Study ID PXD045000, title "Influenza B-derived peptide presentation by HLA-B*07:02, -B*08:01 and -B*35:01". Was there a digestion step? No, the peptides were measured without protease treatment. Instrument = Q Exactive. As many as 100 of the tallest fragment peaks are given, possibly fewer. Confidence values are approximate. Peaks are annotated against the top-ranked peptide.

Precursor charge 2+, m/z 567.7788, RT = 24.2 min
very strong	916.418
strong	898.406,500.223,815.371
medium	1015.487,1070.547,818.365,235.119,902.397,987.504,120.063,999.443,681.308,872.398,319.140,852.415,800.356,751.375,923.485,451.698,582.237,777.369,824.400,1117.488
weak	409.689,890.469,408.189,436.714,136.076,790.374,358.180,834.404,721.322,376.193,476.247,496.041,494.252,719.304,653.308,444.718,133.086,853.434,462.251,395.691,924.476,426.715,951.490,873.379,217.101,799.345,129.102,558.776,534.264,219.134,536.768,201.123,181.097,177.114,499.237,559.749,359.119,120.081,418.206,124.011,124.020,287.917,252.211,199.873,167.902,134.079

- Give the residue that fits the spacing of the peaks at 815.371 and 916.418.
  The distance between the peaks is 101.047, which fits the residue mass of threonine (T), 101.048.

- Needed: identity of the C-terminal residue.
  T, that is, threonine.

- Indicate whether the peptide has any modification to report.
  Yes, list oxidation on M1.

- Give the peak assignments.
  y2 +VT (219.134), y7 (777.369), y9 +PI (987.504), b3 +M[Oxidation]PI (358.180), b7 (815.371), b7 2+ (408.189), b8 +T (916.418), b9 +V (1015.487), y2-H2O (201.123), b2-CH4SO (181.097), b7-CH4SO (751.375), b8-CH4SO (852.415), b8-H2O (898.406), b9-CH4SO (951.490), b9-H2O 2+ (499.237), a2 (217.101), p-H2O 2+ (558.776)

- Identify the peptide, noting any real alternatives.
  M[Oxidation]PIREGDTVT - 0.99
Another precursor seems to contribute: HPPEEEVHY (2+), giving b2 (235.119), y2 (319.140), y3 (418.206), b6 (719.304), b7 (818.365), y8 (999.443)